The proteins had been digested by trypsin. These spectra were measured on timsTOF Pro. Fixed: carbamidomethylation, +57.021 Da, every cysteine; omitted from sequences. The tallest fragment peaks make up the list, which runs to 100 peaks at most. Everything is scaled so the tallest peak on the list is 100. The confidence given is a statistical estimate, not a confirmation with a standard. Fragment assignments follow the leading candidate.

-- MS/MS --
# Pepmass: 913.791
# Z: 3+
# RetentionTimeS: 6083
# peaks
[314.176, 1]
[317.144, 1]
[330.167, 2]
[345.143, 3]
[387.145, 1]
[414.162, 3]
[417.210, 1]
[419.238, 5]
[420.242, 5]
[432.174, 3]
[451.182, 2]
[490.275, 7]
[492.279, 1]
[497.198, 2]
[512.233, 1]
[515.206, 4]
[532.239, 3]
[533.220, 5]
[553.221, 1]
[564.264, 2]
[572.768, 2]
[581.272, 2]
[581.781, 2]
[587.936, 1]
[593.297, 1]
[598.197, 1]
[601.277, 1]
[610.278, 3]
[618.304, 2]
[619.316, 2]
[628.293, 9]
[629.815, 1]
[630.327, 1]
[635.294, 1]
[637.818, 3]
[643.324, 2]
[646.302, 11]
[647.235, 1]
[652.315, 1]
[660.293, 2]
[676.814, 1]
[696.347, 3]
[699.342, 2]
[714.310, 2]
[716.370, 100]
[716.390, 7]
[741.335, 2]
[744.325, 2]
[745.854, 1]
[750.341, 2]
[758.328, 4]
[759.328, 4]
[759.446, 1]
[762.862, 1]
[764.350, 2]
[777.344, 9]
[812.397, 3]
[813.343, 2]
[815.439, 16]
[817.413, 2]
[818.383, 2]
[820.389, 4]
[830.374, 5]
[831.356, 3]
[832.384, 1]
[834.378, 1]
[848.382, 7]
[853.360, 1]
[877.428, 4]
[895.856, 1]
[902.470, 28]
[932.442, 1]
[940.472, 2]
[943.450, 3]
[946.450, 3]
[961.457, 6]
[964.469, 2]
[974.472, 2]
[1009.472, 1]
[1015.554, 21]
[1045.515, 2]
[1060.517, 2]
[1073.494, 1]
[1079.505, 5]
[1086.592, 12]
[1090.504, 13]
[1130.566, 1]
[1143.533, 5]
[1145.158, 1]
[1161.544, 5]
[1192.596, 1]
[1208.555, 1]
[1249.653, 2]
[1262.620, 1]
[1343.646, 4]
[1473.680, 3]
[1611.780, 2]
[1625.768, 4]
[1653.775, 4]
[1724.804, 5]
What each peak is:
419.24	y3 +PFR
490.28	y4 +A
619.32	y5 +E
716.37	y6 +P
815.44	y7 +V
902.47	y8 +S
1015.55	y9 +L
1086.59	y10 +A
1249.65	y11 +Y
317.14	b3 +STQ
432.17	b4 +D
533.22	b5 +T
646.30	b6 +I
777.34	b7 +M
848.38	b8 +A
961.46	b9 +L
1090.50	b10 +E
1161.54	b11 +A
1653.78	b15
1724.80	b16 +A
699.34	y6-NH3
414.16	b4-H2O
515.21	b5-H2O
628.29	b6-H2O
759.33	b7-H2O
830.37	b8-H2O
831.36	b8-NH3
943.45	b9-H2O
1143.53	b11-H2O
1343.65	b13-H2O
1473.68	b14-NH3
618.30	a6
820.39	a8
1625.77	a15
330.17	internal DTI
451.18	internal SEYA
ID: STQDTIMALEALSEYALSVPEAPFR
How sure: confident
Alternatives: none
Mods: none
Bond coverage: 18 of 24
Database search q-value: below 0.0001
Order not shown by the fragments: S1-Q3, L12-E14, P23-R25